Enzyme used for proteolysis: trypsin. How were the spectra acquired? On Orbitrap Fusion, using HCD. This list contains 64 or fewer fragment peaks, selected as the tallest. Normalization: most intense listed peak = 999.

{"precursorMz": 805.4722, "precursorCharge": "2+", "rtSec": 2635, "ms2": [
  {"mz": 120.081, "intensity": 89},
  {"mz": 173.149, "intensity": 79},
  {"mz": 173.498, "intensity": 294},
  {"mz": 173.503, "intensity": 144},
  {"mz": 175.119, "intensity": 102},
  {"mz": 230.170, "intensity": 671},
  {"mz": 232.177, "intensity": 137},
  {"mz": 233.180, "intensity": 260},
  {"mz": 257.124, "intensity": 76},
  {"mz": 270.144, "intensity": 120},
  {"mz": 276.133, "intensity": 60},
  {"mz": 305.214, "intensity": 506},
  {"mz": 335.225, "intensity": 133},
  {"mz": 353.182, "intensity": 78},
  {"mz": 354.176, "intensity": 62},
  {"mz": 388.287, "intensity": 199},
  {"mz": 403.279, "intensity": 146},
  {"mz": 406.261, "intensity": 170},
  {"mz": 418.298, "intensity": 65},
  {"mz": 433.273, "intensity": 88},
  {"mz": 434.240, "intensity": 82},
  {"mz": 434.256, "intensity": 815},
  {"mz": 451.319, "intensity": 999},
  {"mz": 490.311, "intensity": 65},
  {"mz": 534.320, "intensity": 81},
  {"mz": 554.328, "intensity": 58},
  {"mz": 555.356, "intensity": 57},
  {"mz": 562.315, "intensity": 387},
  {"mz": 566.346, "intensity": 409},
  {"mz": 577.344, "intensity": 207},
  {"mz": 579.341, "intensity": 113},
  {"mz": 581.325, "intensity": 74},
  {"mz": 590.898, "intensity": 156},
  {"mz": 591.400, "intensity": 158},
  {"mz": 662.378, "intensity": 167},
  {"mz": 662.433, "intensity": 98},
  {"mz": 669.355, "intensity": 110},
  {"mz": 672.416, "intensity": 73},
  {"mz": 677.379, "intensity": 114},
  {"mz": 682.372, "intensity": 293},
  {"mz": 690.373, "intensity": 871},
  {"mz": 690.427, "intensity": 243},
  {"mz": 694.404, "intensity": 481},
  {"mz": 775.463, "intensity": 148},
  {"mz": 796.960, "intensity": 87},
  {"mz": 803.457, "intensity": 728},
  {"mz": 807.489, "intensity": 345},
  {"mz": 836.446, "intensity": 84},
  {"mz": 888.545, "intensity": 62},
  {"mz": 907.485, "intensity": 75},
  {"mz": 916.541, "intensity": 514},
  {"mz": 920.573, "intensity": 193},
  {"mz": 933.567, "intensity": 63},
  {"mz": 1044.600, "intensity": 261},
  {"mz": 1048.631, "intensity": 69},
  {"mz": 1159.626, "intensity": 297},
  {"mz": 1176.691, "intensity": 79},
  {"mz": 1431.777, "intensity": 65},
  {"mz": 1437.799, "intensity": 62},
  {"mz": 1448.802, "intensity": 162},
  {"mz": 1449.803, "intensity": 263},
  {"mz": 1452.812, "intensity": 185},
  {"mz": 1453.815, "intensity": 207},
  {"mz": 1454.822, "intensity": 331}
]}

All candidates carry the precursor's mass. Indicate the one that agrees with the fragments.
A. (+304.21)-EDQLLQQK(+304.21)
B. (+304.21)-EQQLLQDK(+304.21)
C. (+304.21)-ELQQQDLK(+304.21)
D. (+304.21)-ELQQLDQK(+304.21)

Answer: B

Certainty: very high, 99%
Identified fragments: [(451.319, "y1"), (566.346, "y2"), (694.404, "y3"), (807.489, "y4"), (920.573, "y5"), (1048.631, "y6"), (1176.691, "y7"), (434.256, "b1"), (562.315, "b2"), (690.373, "b3"), (803.457, "b4"), (916.541, "b5"), (1044.600, "b6"), (1159.626, "b7"), (677.379, "y3-17"), (406.261, "a1"), (534.320, "a2"), (662.378, "a3"), (775.463, "a4"), (888.545, "a5"), (796.960, "precursor-17(2+)"), (257.124, "QQ internal"), (305.214, "tag ion")]